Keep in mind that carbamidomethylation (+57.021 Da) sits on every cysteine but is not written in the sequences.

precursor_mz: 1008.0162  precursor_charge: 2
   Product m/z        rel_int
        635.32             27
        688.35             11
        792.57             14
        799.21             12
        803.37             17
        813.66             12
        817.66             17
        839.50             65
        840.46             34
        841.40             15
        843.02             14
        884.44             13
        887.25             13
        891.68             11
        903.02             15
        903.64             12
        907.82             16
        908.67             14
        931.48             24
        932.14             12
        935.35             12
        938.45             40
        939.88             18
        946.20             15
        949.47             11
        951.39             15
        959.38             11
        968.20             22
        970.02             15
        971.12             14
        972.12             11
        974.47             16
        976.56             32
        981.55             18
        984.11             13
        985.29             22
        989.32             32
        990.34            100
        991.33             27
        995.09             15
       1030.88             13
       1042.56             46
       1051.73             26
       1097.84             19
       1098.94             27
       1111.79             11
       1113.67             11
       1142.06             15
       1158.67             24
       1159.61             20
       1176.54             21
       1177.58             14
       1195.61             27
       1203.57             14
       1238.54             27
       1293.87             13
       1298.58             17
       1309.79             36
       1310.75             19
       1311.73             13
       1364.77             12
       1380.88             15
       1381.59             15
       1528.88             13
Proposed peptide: SIYDNINGSLVGFFQNVK, 90%
Modified residues: none
Formula: C92H139N23O28
Monoisotopic mass: 2014.0160 Da
Share of listed intensity explained: 23%
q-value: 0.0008
Source protein: Rhodanese domain-containing protein (KP509_37G006300, A0A8T2Q5T1)
Taxon: Ceratopteris richardii
Measured neutral mass: 2014.018 Da
Explained peaks:
* 635.32 = y5
* 839.50 = y7
* 938.45 = y8
* 1195.61 = y11
* 1309.79 = y12
* 1176.54 = b11
* 688.35 = b6-H2O
* 803.37 = b7-NH3
* 840.46 = y7 M+1
* 1310.75 = y12 M+1

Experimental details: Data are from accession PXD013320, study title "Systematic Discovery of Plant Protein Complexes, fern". The analysed material came from Ceratopteris richardii. Recorded for this sample: run type: fraction series; material: frond extract; extract: native extract, size exclusion chromatography. The protein sample was treated with trypsin for digestion. The mass spectrometer was Orbitrap Fusion. Fragment masses are of low resolution, good to about 0.5 m/z.